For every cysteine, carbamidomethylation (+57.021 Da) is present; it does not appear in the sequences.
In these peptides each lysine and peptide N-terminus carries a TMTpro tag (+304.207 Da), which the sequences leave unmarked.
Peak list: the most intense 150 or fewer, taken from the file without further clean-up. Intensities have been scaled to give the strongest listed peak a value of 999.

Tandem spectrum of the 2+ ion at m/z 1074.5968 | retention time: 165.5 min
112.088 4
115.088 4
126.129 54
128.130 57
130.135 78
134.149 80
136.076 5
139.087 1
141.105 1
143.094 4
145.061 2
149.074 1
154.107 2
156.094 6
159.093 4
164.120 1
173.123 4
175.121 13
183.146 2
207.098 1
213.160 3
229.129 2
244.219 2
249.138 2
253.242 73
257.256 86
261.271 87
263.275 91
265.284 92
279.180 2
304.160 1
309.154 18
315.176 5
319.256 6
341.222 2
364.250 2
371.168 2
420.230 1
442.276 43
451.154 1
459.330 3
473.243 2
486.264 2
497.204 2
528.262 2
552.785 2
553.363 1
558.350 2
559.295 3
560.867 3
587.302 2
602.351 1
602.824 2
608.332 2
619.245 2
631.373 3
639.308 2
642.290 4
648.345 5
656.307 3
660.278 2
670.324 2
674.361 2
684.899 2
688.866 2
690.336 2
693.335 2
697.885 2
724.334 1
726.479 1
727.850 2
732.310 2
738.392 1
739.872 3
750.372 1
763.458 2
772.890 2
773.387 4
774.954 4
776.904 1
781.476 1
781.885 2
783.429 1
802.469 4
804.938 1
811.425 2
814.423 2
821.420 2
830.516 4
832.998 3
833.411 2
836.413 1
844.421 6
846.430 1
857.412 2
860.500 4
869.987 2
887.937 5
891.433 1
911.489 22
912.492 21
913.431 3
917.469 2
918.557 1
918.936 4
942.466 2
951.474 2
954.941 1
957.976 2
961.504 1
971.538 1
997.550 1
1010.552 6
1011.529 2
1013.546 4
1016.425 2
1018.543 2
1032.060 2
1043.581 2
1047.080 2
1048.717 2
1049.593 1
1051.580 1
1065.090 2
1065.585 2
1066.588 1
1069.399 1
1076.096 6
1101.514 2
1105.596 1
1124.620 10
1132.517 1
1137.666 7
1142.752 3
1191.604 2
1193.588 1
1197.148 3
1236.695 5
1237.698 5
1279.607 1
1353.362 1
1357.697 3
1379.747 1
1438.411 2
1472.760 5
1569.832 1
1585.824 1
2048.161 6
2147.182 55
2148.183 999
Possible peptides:
1. DSYIEVLLPLGSDPGLR, probability 0.60
2. other, probability 0.40
Assigned peaks: 112.09 imm R-NH3; 126.13 reporter ion; 128.13 reporter ion; 130.14 reporter ion; 134.15 reporter ion; 136.08 imm Y; 175.12 y1; 442.28 y4; 670.32 b3; 783.43 b4; 911.49 y9; 912.49 y9 iso1; 1011.53 b6; 1124.62 b7; 1137.67 y11; 2148.18 prec

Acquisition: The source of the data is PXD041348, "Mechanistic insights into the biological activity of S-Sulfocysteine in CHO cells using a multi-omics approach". Organism: Cricetulus griseus. Conditions of this sample: run type: fraction series; strain: CHO-K1 GS; material: cells; extract: tryptic peptides, high pH reversed-phase fraction; fraction: fraction 3. The sample was digested using trypsin. What were the spectra measured on? timsTOF Pro.